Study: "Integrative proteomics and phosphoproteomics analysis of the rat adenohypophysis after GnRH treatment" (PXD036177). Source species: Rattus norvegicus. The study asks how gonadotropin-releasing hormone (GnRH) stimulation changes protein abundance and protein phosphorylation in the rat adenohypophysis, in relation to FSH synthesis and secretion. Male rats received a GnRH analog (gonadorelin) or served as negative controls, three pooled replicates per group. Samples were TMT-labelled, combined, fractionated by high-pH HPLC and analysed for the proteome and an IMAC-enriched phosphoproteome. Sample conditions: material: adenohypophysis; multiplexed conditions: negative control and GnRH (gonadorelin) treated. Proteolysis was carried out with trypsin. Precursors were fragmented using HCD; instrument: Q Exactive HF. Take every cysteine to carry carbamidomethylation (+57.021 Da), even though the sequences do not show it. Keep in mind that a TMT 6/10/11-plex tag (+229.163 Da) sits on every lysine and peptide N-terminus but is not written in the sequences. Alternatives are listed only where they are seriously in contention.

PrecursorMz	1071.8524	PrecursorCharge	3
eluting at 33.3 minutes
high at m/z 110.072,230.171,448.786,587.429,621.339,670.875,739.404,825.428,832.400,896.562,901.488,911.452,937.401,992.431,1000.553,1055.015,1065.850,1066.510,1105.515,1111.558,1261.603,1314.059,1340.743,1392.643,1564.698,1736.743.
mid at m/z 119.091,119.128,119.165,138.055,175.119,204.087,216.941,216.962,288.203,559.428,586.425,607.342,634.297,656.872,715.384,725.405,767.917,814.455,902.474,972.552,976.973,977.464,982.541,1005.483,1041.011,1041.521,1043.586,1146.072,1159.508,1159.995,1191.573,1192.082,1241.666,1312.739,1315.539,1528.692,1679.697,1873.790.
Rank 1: KPPDAGGCVHGDGDMGVLCPTGCELR
Confidence: very high
Runners-up: none in contention
Mods: only the fixed ones | Molecular formula: C127[13C]8H219N37[15N]2O43S4 | Monoisotopic mass: 3212.5241 Da | Cleavages seen: 16 of 25 | From protein: Fibrinogen beta chain (Fgb, P14480) | Organism: Rattus norvegicus | Observed mass: 3212.535 Da | Residues the ladder does not order: P2-D4, A5-C8, G13-D14, P20-T21, G22-E24
Matched peaks: 110.072 (immonium H), 175.119 (y1), 230.171 (tag ion), 288.203 (y2), 448.786 (b4(2+)), 587.429 (b1), 621.339 (b8(2+)), 634.297 (y5), 670.875 (b9(2+)), 739.404 (b10(2+)), 767.917 (b11(2+)), 825.428 (b12(2+)), 832.400 (y7), 896.562 (b4), 911.452 (b14(2+)), 937.401 (y17(2+)), 976.973 (b15(2+)), 992.431 (y8), 1005.483 (b16(2+)), 1055.015 (b17(2+)), 1065.850 (parent-H2O(3+)), 1105.515 (y9), 1111.558 (b18(2+)), 1191.573 (b19(2+)), 1192.082 (b19(2+) M+1), 1241.666 (b8), 1261.603 (y11), 1312.739 (a9), 1314.059 (y25(2+)), 1340.743 (b9), 1392.643 (y12), 1564.698 (y14), 1736.743 (y16), 1873.790 (y17)